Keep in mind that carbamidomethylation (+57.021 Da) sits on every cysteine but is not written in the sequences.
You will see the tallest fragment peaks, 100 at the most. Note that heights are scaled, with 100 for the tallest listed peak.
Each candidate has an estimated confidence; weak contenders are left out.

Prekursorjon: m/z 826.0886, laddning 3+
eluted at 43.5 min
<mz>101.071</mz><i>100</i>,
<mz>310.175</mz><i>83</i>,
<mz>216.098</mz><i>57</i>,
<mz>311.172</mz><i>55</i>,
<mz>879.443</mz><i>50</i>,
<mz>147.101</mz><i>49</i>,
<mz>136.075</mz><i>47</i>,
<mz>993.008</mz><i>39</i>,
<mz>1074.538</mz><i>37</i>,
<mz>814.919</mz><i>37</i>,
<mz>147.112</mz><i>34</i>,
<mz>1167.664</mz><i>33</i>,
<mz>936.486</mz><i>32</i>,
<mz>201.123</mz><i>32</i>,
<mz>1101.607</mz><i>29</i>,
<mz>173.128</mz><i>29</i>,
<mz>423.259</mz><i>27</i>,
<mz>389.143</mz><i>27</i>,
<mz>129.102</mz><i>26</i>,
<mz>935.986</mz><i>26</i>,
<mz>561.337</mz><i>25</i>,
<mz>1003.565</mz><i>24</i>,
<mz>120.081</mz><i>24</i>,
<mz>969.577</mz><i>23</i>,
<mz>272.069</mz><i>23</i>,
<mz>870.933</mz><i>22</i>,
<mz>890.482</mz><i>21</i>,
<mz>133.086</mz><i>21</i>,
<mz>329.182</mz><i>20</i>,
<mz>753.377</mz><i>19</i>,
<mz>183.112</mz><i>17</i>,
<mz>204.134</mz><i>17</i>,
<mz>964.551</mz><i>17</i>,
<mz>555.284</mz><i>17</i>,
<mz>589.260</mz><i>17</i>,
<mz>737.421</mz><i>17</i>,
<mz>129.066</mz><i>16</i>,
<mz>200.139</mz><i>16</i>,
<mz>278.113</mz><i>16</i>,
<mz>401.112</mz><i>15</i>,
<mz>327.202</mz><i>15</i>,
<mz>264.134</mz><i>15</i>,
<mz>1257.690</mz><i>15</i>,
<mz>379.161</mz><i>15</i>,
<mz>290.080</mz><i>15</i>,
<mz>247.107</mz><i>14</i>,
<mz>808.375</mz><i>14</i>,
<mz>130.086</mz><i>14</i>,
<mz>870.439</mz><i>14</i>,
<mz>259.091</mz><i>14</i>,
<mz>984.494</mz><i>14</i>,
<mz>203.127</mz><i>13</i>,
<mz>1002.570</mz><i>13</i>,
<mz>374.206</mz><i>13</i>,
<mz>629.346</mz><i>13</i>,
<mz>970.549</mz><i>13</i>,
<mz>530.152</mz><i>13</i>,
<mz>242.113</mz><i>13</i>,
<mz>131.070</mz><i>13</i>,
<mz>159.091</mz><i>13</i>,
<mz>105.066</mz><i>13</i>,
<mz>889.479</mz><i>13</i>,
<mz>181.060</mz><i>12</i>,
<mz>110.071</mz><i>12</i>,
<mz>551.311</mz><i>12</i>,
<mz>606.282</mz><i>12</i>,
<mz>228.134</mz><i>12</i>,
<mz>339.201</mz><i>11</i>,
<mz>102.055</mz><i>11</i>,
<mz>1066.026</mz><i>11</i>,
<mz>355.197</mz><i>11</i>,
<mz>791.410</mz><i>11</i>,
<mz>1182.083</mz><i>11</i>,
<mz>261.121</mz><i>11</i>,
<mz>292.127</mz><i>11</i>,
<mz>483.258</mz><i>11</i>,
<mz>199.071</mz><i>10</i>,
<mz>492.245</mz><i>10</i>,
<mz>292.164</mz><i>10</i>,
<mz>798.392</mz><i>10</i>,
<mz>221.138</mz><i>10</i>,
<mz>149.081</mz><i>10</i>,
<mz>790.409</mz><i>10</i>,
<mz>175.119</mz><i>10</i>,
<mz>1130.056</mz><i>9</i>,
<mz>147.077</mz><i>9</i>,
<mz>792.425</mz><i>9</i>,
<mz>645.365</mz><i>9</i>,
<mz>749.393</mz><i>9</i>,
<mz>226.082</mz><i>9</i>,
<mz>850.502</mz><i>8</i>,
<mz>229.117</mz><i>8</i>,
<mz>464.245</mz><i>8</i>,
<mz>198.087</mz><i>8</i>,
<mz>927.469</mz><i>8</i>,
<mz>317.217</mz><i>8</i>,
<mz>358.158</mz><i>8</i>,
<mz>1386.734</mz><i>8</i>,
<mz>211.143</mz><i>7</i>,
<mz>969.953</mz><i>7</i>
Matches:
  ISQYNLENQEGVHNLSNIIYK (0.99)
Modifications: none; Mass error: +1.8 ppm; Neutral mass: 2475.244 Da; Cleavage: one end was not made by the enzyme
Peak assignments: 101.071 is imm. Q, 102.055 is imm. E, 110.071 is imm. H, 129.102 is y1-18, 130.086 is y1-17, 136.075 is imm. Y, 147.077 is y2-17(2+), 147.112 is y1, 173.128 is a2, 183.112 is b2-18, 198.087 is int. SQ-18, 200.139 is int. NL-28, 201.123 is b2, 216.098 is int. SQ, 228.134 is int. NL, 264.134 is int. QY-28, 278.113 is int. YN, 292.127 is int. QY, 292.164 is y2-18, 310.175 is y2, 311.172 is b3-18, 329.182 is b3, 379.161 is int. SQY, 423.259 is y3, 492.245 is b4, 551.311 is y9(2+), 589.260 is b5-17, 606.282 is b5, 629.346 is y11(2+), 737.421 is y6, 749.393 is y13-17(2+), 814.919 is y14(2+), 850.502 is y7, 870.439 is y15-18(2+), 870.933 is y15-17(2+), 879.443 is y15(2+), 927.469 is y16-17(2+), 935.986 is y16(2+), 936.486 is y16(2+) 13C, 964.551 is y8, 984.494 is y17-17(2+), 993.008 is y17(2+), 1066.026 is y18-17(2+), 1074.538 is y18(2+), 1101.607 is y9, 1130.056 is y19-17(2+), 1182.083 is y20(2+), 1257.690 is y11, 1386.734 is y12

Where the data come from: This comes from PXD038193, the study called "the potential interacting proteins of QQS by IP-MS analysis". Sample from Arabidopsis thaliana. Sample details: material: anthers; time: flower stage 12-15; genotype: wild type; extract: anti-FLAG immunoprecipitation. Enzymatic digestion was performed using trypsin. The measurements used LTQ as the mass spectrometer and HCD for fragmentation.